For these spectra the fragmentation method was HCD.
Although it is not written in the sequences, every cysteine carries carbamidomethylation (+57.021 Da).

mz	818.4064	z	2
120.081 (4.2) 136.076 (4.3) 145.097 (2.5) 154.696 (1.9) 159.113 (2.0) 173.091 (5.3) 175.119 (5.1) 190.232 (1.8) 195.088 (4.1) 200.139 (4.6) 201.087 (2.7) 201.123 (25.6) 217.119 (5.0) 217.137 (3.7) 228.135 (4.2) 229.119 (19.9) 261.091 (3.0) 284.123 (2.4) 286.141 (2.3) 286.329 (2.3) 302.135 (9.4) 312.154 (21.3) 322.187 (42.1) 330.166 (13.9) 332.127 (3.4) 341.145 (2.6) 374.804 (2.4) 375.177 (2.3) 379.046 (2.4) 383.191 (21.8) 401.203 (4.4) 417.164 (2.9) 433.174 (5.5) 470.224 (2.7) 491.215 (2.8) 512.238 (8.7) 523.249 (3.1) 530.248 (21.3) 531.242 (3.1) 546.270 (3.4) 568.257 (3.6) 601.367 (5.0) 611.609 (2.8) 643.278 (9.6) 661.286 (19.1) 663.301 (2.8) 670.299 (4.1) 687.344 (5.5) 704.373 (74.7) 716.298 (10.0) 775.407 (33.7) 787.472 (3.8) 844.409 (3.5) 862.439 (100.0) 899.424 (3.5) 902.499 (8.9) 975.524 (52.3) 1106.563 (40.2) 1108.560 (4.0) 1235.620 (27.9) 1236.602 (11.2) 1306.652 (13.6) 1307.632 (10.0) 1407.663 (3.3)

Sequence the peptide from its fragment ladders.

For the precursor at m/z 818.4064 in charge state 2+, the neutral mass is 1634.798 Da.

y series read C-terminus first; origin at water plus a proton (19.018):
y1 175.119: +156.101 = R
y2 322.187: +147.068 = F
y? 704.373: +382.186 = residues not identified by this step
y? 775.407: +71.034 = A
y? 862.439: +87.032 = S
y? 975.524: +113.085 = L/I
y? 1106.563: +131.039 = M
y? 1235.620: +129.057 = E
y? 1306.652: +71.032 = A
Last y ion to whole peptide (MH+): 329.15 = residues not identified by this step

b series (read from the N-terminus; start 1.007, a proton):
b2 229.119: +228.112 = a mass that would fit D + L/I, or E + V, or M + P
b3 330.166: +101.047 = T
b4 401.203: +71.037 = A
b5 530.248: +129.045 = E
b6 661.286: +131.038 = M

Together the steps give <228.112>TAEMLSA<382.186>FR, with each open stretch written as its mass. L is written for L/I.

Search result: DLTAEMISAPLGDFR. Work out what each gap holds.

The gap of 228.112 is DL, calculated 228.111.
The gap of 382.186 is PLGD, calculated 382.185.
The whole peptide comes to 1634.797 Da, against 1634.798 measured.

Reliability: 0.99
Interpreted peaks: 120.081 immonium F, 145.097 internal-TA-CO, 173.091 internal-TA, 175.119 y1, 201.087 internal-AE, 201.123 a2, 229.119 b2, 261.091 internal-EM, 284.123 internal-TAE-H2O, 286.141 internal-LGD, 302.135 internal-TAE, 312.154 b3-H2O, 322.187 y2, 330.166 b3, 332.127 internal-AEM, 383.191 b4-H2O, 401.203 b4, 433.174 internal-TAEM, 512.238 b5-H2O, 530.248 b5, 643.278 b6-H2O, 661.286 b6, 687.344 y6-NH3, 704.373 y6, 775.407 y7, 862.439 y8, 975.524 y9, 1106.563 y10, 1235.620 y11, 1306.652 y12